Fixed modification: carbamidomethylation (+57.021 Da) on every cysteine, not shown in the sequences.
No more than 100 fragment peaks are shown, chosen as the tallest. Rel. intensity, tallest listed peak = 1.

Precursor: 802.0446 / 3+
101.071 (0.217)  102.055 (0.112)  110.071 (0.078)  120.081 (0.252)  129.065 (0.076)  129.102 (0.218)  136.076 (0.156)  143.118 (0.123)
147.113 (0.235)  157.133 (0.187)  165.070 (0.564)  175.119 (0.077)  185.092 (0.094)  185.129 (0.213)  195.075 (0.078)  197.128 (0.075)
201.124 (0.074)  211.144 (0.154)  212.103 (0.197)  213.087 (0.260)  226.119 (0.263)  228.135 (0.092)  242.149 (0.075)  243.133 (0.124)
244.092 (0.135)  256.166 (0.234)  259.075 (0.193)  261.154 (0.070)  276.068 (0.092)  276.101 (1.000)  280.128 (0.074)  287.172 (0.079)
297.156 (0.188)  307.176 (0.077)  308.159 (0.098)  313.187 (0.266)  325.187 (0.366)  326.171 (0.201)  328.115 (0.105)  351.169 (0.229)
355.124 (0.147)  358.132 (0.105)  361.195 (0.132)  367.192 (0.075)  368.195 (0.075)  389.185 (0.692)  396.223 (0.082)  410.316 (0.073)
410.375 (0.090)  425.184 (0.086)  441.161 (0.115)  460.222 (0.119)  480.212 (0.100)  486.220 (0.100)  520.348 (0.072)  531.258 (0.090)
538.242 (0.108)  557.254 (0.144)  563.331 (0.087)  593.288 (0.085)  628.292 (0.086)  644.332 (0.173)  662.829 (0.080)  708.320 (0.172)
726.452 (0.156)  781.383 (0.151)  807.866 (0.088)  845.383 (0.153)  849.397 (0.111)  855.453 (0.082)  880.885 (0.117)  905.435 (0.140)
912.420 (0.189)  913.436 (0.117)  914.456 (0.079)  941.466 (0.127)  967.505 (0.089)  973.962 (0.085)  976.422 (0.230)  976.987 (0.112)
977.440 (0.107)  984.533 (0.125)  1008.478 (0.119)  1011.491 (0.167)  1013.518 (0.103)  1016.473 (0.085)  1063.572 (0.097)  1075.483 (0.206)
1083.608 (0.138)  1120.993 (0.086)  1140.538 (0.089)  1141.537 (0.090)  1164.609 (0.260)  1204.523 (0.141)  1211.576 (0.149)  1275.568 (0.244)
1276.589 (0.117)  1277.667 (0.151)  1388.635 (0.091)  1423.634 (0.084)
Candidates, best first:
#1 M[+15.9949]QLQALEADLAEVMHDLEGM[+15.9949]K | very strong, 98%
Mods: oxidation on M1 and oxidation on M20
Molecular formula: C100H166N26O36S3
Theoretical neutral mass: 2403.1120 Da
Mass error: -0.0 ppm
Cleavages seen: 13 of 20
Protein match: Uncharacterized protein (DPMN_148574, A0A9D4FC52)
Position in protein: 108-128
Measured neutral mass: 2403.112 Da
Stretches of unproven order: M1-Q2, Q4-D9, G19-M20
Assigned peaks:
101.071 imm. Q
102.055 imm. E
110.071 imm. H
129.102 y1-H2O
147.113 y1
212.103 b2-CH4SO
259.075 b2-NH3
276.101 b2
287.172 y3-CH4SO
297.156 y5²⁺
313.187 int(LQA)
325.187 b3-CH4SO
351.169 y3
361.195 a3
389.185 b3
480.212 y4
538.242 y9²⁺
593.288 y5
708.320 y6
781.383 y7-CH4SO
845.383 y7
912.420 y8-CH4SO
976.422 y8
1008.478 y18²⁺
1011.491 y9-CH4SO
1016.473 b9
1075.483 y9
1120.993 b20-NH3²⁺
1140.538 y10-CH4SO
1141.537 y10-CH4SO+i
1204.523 y10
1211.576 y11-CH4SO
1275.568 y11
1388.635 y12

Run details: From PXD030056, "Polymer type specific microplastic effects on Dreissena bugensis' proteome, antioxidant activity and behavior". The sample was prepared from Dreissena rostriformis bugensis. Proteins were digested with trypsin. Mass spectrometer used: Q Exactive HF-X.